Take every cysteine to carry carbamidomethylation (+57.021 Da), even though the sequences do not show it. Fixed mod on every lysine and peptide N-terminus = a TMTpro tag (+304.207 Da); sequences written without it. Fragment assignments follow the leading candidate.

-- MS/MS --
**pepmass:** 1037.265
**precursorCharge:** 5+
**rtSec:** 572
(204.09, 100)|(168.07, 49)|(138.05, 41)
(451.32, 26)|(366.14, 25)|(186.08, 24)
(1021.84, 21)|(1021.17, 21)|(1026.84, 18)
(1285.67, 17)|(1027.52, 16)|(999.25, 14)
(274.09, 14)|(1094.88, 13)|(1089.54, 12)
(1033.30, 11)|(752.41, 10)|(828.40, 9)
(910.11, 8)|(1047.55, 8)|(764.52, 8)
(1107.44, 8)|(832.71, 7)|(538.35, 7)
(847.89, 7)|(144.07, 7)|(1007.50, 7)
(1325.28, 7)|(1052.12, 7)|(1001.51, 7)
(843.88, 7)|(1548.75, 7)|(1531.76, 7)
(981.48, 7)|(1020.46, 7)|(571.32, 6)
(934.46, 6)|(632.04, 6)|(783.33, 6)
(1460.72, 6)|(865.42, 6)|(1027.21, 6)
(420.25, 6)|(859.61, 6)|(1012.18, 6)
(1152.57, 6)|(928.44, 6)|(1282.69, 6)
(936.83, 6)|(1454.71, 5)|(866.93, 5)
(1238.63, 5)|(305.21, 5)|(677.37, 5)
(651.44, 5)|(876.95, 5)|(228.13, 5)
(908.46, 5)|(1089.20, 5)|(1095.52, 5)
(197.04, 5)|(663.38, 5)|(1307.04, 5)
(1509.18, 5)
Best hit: not identified

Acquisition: Sample origin: Homo sapiens. The sample: run type: fraction series; material: spinal cord tissue; extract: high-pH reversed-phase peptide fraction; fraction: 62. Protein digestion was performed with trypsin. The instrument was Orbitrap Astral, and the fragmentation method was HCD.